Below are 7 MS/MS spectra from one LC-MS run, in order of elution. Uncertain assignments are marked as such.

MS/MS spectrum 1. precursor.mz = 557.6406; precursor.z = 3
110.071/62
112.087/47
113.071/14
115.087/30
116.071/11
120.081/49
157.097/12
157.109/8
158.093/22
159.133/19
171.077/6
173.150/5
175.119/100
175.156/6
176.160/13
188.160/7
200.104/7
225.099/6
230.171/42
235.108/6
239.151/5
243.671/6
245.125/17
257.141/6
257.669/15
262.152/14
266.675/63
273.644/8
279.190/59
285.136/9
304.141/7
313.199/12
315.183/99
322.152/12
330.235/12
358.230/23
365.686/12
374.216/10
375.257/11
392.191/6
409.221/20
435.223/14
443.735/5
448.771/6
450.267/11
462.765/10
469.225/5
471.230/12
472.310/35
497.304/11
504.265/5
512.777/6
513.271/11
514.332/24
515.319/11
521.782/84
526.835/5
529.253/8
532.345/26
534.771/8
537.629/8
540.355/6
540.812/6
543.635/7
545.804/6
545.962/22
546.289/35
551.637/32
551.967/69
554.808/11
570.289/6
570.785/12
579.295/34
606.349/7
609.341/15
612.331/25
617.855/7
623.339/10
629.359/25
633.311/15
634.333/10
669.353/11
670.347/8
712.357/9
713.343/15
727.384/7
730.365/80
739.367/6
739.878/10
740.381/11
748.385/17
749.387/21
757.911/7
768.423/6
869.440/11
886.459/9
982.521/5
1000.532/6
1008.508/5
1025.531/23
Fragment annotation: 110.071 [Imm-H], 112.087 [Imm-R-NH3], 120.081 [Imm-F], 157.097 [int. GV], 157.109 [y1-H2O], 158.093 [y1-NH3], 175.119 [y1], 225.099 [int. SH], 230.171 [cleaved tag], 235.108 [int. FS], 245.125 [y2-NH3], 257.141 [int. HF-CO], 257.669 [b2 2+], 262.152 [y2], 273.644 [y4 2+], 285.136 [int. HF], 304.141 [int. PSH-H2O], 313.199 [int. GVR], 315.183 [b3 2+], 322.152 [int. PSH], 330.235 [a1], 358.230 [b1], 365.686 [y6 2+], 392.191 [y3-NH3], 409.221 [y3], 435.223 [y7-NH3 2+], 443.735 [y7 2+], 462.765 [b6-NH3 2+], 497.304 [b2-NH3], 512.777 [y9-H2O 2+], 513.271 [y9-NH3 2+], 514.332 [b2], 521.782 [y9 2+], 529.253 [y4-NH3], 551.637 [prec-H2O 3+], 551.967 [prec-NH3 3+], 554.808 [b8-NH3 2+], 570.289 [y10-H2O 2+], 570.785 [y10-NH3 2+], 579.295 [y10 2+], 612.331 [b3-NH3], 623.339 [b9-NH3 2+], 629.359 [b3], 633.311 [y5], 669.353 [b4-NH3], 712.357 [y6-H2O], 713.343 [y6-NH3], 730.365 [y6], 740.381 [b11-NH3 2+], 768.423 [b5-NH3], 869.440 [y7-NH3], 886.459 [y7], 1025.531 [y9-NH3]
Top hit: (+229.16)-QRN(+0.98)GVRPSHFSR
Probability: 99%
PTMs: a TMT 6/10/11-plex tag on the N-terminus and deamidation on N3
Monoisotopic mass: 1669.8964 Da
Backbone bonds with an ion: 10 of 11

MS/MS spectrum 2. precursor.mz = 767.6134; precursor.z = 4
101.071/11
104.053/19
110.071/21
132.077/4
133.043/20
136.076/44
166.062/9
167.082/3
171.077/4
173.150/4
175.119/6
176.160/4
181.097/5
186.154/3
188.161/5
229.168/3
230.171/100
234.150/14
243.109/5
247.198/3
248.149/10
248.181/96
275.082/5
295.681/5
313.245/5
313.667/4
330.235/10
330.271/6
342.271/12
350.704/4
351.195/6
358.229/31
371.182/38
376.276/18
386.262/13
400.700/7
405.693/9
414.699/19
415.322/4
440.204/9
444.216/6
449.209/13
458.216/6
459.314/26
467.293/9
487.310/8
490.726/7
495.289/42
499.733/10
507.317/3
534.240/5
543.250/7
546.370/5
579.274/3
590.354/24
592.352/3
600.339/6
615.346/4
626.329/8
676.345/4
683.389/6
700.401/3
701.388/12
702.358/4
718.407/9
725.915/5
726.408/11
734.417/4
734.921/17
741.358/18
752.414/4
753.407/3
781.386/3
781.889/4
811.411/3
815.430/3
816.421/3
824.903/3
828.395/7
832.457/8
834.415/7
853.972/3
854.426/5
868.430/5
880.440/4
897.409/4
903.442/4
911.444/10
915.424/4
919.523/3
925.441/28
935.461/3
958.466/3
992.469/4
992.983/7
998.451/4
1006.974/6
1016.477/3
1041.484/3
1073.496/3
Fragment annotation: 101.071 [Imm-Q], 104.053 [Imm-M], 110.071 [Imm-H], 133.043 [Imm-C(cam)], 136.076 [Imm-Y], 175.119 [y1], 230.171 [cleaved tag], 248.149 [b2 2+], 313.667 [b3 2+], 330.235 [a1], 358.229 [b1], 371.182 [b4 2+], 405.693 [b5-H2O 2+], 414.699 [b5 2+], 449.209 [b6-H2O 2+], 458.216 [b6 2+], 467.293 [a2], 495.289 [b2], 499.733 [b7-H2O 2+], 543.250 [b8-H2O 2+], 626.329 [b3], 741.358 [b4], 828.395 [b5], 897.409 [b6-H2O], 915.424 [b6], 998.451 [b7-H2O], 1016.477 [b7]
Top hit: (+229.16)-QHMDSSTSAASSSNYC(+57.02)NQMMK(+229.16)SR at M+1
Probability: 45%

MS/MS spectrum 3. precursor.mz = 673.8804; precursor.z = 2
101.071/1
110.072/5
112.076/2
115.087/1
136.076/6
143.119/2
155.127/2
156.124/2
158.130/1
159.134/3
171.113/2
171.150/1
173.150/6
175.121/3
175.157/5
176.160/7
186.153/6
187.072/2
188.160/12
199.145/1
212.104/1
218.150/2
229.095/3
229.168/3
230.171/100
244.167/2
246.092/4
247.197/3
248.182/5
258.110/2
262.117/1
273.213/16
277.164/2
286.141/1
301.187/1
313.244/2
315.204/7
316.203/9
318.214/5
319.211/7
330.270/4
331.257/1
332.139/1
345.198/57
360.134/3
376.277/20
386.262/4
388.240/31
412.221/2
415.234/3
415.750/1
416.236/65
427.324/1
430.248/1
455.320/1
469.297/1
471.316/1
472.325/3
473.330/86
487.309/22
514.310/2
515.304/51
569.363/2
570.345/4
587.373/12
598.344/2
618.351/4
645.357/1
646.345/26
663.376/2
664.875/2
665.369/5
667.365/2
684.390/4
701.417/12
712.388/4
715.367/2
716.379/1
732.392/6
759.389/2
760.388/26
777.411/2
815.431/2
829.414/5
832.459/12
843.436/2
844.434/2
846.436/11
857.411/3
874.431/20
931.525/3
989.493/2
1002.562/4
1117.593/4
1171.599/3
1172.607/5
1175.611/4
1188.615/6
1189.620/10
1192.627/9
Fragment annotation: 143.119 [int. AV-CO], 171.113 [int. AV], 212.104 [int. NP], 229.095 [int. NN], 230.171 [cleaved tag], 246.092 [int. MN], 345.198 [b1], 360.134 [int. MNN], 376.277 [y1], 388.240 [a2], 416.236 [b2], 455.320 [y2-H2O], 473.330 [y2], 487.309 [a3], 515.304 [b3], 569.363 [y3-H2O], 570.345 [y3-NH3], 587.373 [y3], 618.351 [a4], 646.345 [b4], 664.875 [prec-H2O 2+], 665.369 [prec-NH3 2+], 684.390 [y4-NH3], 701.417 [y4], 732.392 [a5], 760.388 [b5], 815.431 [y5-NH3], 832.459 [y5], 846.436 [a6], 857.411 [b6-NH3], 874.431 [b6], 931.525 [y6], 1002.562 [y7]
Top hit: (+229.16)-DAVMNNPK(+229.16)
Probability: 99%
PTMs: a TMT 6/10/11-plex tag on the N-terminus and a TMT 6/10/11-plex tag on K8
Monoisotopic mass: 1345.7430 Da
Backbone bonds with an ion: 7 of 7

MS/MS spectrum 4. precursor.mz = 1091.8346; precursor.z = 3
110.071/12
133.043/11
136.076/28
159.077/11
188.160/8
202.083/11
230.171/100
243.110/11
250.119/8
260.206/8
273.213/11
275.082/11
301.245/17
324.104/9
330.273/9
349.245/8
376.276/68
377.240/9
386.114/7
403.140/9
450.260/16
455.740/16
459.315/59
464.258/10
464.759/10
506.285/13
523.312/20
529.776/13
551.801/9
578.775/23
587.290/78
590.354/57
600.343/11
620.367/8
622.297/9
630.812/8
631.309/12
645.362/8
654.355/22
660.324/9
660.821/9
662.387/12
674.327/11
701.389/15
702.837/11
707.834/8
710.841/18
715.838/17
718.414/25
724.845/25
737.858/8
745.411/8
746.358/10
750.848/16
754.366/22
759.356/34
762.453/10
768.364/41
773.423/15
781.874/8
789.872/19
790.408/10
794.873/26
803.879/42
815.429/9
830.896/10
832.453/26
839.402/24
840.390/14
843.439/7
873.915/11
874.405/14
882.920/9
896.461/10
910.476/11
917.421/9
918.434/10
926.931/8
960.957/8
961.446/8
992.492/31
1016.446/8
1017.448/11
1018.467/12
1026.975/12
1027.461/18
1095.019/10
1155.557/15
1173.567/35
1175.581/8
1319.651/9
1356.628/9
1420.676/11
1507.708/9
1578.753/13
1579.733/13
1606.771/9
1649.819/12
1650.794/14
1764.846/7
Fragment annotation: 110.071 [Imm-H], 133.043 [Imm-C(cam)], 136.076 [Imm-Y], 159.077 [int. SA], 202.083 [int. SN], 230.171 [cleaved tag], 243.110 [int. NQ], 275.082 [int. C(+57.02)N], 324.104 [int. YC(+57.02)], 349.245 [a1], 376.276 [y1], 377.240 [b1], 403.140 [int. C(+57.02)NQ], 455.740 [b5-NH3 2+], 459.315 [y2-CH4SO], 464.258 [b5 2+], 464.759 [b5 2+ M+1], 506.285 [b2], 523.312 [y2], 529.776 [b6 2+], 578.775 [b7-NH3 2+], 587.290 [b7 2+], 590.354 [y3-CH4SO], 622.297 [b8-NH3 2+], 630.812 [b8 2+], 631.309 [b8 2+ M+1], 645.362 [b3-NH3], 654.355 [y3], 662.387 [b3], 674.327 [b9 2+], 715.838 [b10-H2O 2+], 718.414 [y4-CH4SO], 724.845 [b10 2+], 759.356 [b11-H2O 2+], 768.364 [b11 2+], 773.423 [b4-NH3], 794.873 [b12-H2O 2+], 803.879 [b12 2+], 830.896 [b13-NH3 2+], 839.402 [b13 2+], 873.915 [b14-H2O 2+], 874.405 [b14-NH3 2+], 882.920 [b14 2+], 896.461 [y5], 910.476 [b5-NH3], 917.421 [b15-H2O 2+], 960.957 [b16-H2O 2+], 961.446 [b16-NH3 2+], 992.492 [y6-CH4SO], 1018.467 [b17-NH3 2+], 1026.975 [b17 2+], 1155.557 [b7-H2O], 1173.567 [b7], 1356.628 [y9-CH4SO], 1606.771 [b12], 1764.846 [b14]
Top hit: (+229.16)-FERQHMDSSTSAASSSNYC(+57.02)NQMM(+15.99)K(+229.16) at M+2
Probability: 95%
PTMs: a TMT 6/10/11-plex tag on the N-terminus, carbamidomethylation on C19, oxidation on M23 and a TMT 6/10/11-plex tag on K24
Monoisotopic mass: 3270.4568 Da
Backbone bonds with an ion: 18 of 23

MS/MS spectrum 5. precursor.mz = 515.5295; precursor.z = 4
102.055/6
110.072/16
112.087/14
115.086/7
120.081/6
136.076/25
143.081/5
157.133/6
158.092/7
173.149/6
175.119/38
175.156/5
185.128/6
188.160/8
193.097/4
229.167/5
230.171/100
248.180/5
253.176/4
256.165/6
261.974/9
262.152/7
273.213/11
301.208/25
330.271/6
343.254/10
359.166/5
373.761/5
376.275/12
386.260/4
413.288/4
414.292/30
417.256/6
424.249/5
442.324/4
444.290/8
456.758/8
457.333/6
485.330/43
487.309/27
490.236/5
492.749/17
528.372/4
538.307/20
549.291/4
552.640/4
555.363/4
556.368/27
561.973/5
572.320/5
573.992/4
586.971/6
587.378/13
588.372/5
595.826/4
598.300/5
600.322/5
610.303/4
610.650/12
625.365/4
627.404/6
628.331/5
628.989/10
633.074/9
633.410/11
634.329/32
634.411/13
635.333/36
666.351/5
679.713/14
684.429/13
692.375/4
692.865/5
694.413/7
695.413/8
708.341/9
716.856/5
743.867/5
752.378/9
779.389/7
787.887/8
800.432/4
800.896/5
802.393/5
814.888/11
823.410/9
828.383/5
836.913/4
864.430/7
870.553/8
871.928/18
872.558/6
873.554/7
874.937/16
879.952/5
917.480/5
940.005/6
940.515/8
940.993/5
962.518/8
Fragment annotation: 102.055 [Imm-E], 112.087 [Imm-R-NH3], 136.076 [Imm-Y], 158.092 [y1-NH3], 175.119 [y1], 230.171 [cleaved tag], 256.165 [int. LAA], 262.152 [y2], 273.213 [a1], 301.208 [b1], 359.166 [y3-NH3], 414.292 [b2], 424.249 [y5 2+], 457.333 [a3], 485.330 [b3], 490.236 [y4], 528.372 [a4], 538.307 [y7 2+], 556.368 [b4], 586.971 [y14 3+], 598.300 [y8-NH3 2+], 627.404 [b5], 684.429 [b6], 708.341 [y10-NH3 2+], 716.856 [y10 2+], 743.867 [y11-NH3 2+], 752.378 [y11 2+], 787.887 [y12 2+], 823.410 [y13 2+], 879.952 [y14 2+]
Top hit: (+229.16)-ALAAAGYDVEK(+229.16)NNSR + a sodium ion in place of a proton (+21.982 Da) (site open)
Probability: 90%

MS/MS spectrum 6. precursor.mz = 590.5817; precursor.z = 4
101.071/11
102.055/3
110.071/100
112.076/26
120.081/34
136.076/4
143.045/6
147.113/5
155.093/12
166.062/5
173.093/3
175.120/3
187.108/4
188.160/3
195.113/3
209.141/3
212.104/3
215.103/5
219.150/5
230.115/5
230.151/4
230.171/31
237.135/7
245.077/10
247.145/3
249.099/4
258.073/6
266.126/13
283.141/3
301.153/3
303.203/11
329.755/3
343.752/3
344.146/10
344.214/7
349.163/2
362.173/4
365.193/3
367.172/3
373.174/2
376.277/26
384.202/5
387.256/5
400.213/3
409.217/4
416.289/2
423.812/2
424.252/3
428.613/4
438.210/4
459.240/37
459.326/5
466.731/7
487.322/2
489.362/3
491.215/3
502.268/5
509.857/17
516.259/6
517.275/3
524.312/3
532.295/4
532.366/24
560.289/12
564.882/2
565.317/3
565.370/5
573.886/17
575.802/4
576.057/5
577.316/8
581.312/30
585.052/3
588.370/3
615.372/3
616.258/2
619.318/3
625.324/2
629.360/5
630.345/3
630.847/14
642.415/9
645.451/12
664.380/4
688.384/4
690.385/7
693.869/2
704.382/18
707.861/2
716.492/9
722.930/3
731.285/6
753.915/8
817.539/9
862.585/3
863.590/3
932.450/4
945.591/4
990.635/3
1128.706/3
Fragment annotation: 101.071 [Imm-Q], 102.055 [Imm-E], 110.071 [Imm-H], 120.081 [Imm-F], 175.120 [y1], 230.171 [cleaved tag], 344.146 [int. EDV], 349.163 [int. HQT-H2O], 362.173 [int. DVF], 365.193 [int. VHQ], 367.172 [int. HQT], 384.202 [int. FVH], 400.213 [b5-H2O 2+], 409.217 [b5 2+], 438.210 [int. HQTA], 466.731 [b6 2+], 491.215 [int. EDVF], 516.259 [b7 2+], 645.451 [y3], 688.384 [b4], 707.861 [b10 2+], 716.492 [y4], 817.539 [y5], 932.450 [b6], 945.591 [y6]
Top hit: NDTK(+229.16)EDVFVHQTAIK(+229.16)R
Probability: 65%

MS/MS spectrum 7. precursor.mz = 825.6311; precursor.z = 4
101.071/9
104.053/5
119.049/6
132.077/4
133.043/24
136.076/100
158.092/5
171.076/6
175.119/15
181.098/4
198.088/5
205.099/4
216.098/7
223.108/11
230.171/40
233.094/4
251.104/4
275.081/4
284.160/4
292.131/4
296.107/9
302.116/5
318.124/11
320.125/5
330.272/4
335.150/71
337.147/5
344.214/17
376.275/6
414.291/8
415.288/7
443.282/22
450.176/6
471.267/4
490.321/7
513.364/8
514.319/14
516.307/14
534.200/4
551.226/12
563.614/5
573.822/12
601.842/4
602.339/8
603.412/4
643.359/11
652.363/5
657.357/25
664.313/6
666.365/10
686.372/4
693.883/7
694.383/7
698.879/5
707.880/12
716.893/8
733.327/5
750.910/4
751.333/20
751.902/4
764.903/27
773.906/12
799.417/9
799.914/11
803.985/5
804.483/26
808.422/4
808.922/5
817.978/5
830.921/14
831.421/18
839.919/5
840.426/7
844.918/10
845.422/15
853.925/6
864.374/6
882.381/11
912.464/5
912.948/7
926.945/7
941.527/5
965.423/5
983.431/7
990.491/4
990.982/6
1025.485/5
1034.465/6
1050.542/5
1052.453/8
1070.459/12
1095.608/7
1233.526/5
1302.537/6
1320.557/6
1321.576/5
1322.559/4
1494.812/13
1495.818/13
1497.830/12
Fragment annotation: 101.071 [Imm-Q], 104.053 [Imm-M], 133.043 [Imm-C(cam)], 136.076 [Imm-Y], 158.092 [y1-NH3], 175.119 [y1], 198.088 [int. TN-H2O], 205.099 [int. TM-CO], 216.098 [int. TN], 223.108 [int. SY-CO], 230.171 [cleaved tag], 233.094 [int. TM], 251.104 [int. SY], 275.081 [int. NC(+57.02)], 292.131 [int. YQ], 302.116 [int. STM-H2O], 318.124 [y2-NH3], 320.125 [int. STM], 335.150 [y2], 344.214 [b1], 415.288 [a2], 443.282 [b2], 450.176 [y3], 514.319 [b3], 516.307 [b5 2+], 534.200 [y4-NH3], 551.226 [y4], 601.842 [b7 2+], 657.357 [b8 2+], 664.313 [y5], 698.879 [b9-H2O 2+], 707.880 [b9 2+], 733.327 [y6-H2O], 764.903 [b10 2+], 844.918 [b11 2+], 845.422 [b11 2+ M+1], 864.374 [y7-H2O], 882.381 [y7], 965.423 [y8-H2O], 983.431 [y8], 1025.485 [b14-NH3 2+], 1052.453 [y9-H2O], 1070.459 [y9], 1233.526 [y10], 1302.537 [y11-H2O], 1320.557 [y11]
Top hit: (+229.16)-NVAC(+57.02)K(+229.16)NGQ(-17.03)TNC(+57.02)YQSYSTMSITDC(+57.02)R
Probability: 65%
Other contenders: (+229.16)-NVAC(+57.02)K(+229.16)N(-17.03)GQTNC(+57.02)YQSYSTMSITDC(+57.02)R (5%)

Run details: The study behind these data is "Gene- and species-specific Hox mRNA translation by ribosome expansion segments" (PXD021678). The biological source of the sample is Mus musculus. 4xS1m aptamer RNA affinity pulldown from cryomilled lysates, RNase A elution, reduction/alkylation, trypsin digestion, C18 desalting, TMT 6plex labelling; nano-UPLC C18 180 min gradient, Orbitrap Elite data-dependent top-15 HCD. Experimental condition: strain: C3H/10T1/2; material: cell lysate; extract: 4xS1m aptamer RNA pulldown, RNase A eluate. Proteolysis: trypsin. MS/MS on LTQ Orbitrap Elite, fragmentation by HCD.